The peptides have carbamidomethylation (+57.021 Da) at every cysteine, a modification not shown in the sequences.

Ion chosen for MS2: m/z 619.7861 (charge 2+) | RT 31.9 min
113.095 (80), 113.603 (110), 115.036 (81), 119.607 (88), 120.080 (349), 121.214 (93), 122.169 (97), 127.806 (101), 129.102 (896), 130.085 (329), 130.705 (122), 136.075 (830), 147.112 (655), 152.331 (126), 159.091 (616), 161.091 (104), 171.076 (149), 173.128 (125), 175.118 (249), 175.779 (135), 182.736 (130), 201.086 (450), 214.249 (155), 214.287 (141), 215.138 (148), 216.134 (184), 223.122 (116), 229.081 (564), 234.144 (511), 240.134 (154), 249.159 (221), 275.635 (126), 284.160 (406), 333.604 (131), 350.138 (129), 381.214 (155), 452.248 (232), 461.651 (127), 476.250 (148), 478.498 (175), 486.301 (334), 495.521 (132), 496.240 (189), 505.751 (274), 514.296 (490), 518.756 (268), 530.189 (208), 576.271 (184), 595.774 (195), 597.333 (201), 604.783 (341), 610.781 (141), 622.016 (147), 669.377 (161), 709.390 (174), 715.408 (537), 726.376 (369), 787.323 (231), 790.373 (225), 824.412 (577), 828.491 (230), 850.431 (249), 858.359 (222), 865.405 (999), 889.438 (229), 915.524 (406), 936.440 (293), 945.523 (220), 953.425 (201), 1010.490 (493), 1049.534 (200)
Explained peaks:
  147.112 y1
  234.144 y2
  381.214 y3
  452.248 y4
  709.390 y6
  824.412 y7
  1010.490 y8
  505.751 y8(2+)
  229.081 b2
  530.189 b4
  787.323 b6
  858.359 b7
  129.102 y1-H2O
  130.085 y1-NH3
  216.134 y2-H2O
  201.086 a2
  610.781 precursor-H2O(2+)
  476.250 int. KEAF
  120.080 Imm-F
  159.091 Imm-W
ID: (+26)-SDWDKEAFSK
Match confidence: 60%
Alternative assignments: none found
Neutral mass: 1237.558 Da

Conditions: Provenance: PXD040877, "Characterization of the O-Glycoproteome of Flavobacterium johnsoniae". The sample analysed here came from Flavobacterium johnsoniae UW101. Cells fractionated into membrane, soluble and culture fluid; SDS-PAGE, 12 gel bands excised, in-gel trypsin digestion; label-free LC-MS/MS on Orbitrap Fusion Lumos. Conditions of this sample: strain: UW101; extract: SDS-PAGE gel bands, trypsin digest. Proteins were subjected to digestion with trypsin. Instrument | Orbitrap Fusion Lumos.